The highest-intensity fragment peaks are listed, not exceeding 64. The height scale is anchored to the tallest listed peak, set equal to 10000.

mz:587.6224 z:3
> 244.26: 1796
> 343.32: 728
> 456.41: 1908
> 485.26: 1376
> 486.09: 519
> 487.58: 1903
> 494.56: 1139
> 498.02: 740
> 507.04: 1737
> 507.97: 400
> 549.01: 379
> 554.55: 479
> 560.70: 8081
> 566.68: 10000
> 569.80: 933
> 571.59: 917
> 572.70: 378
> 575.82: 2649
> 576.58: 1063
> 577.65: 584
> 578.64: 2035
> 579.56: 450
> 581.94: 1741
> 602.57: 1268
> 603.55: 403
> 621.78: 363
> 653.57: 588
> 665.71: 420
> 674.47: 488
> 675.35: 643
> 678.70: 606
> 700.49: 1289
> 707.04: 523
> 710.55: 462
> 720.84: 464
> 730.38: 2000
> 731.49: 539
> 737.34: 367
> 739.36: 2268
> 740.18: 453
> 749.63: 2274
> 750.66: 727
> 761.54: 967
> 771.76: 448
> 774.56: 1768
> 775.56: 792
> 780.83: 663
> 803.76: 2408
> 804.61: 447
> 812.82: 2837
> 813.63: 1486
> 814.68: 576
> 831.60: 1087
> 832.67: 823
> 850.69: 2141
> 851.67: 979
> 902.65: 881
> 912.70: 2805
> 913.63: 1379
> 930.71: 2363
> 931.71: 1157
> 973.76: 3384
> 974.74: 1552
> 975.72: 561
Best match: HM[Oxidation]EGFGVHTFTLVNR 99%
Chemical formula: C78H117N23O22S; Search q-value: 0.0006; Residues the ladder does not order: G4-G6, T11-R15
Marked peaks: 602.57 y(5), 749.63 y(6), 850.69 y(7), 494.56 y(8)²⁺, 674.47 y(12)²⁺, 739.36 y(13)²⁺, 812.82 y(14)²⁺, 675.35 b(6), 774.56 b(7), 456.41 b(8)²⁺, 507.04 b(9)²⁺, 571.59 b(10)-H2O²⁺, 581.94 p-H2O³⁺, 603.55 y(5) 13C, 750.66 y(6) 13C, 775.56 b(7) 13C, 851.67 y(7) 13C

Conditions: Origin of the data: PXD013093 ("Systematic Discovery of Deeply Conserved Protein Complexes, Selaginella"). Sample: Selaginella moellendorffii. Proteins were digested with trypsin. Spectra from Orbitrap Fusion Lumos. MS2 resolution: low (0.5 m/z tolerance).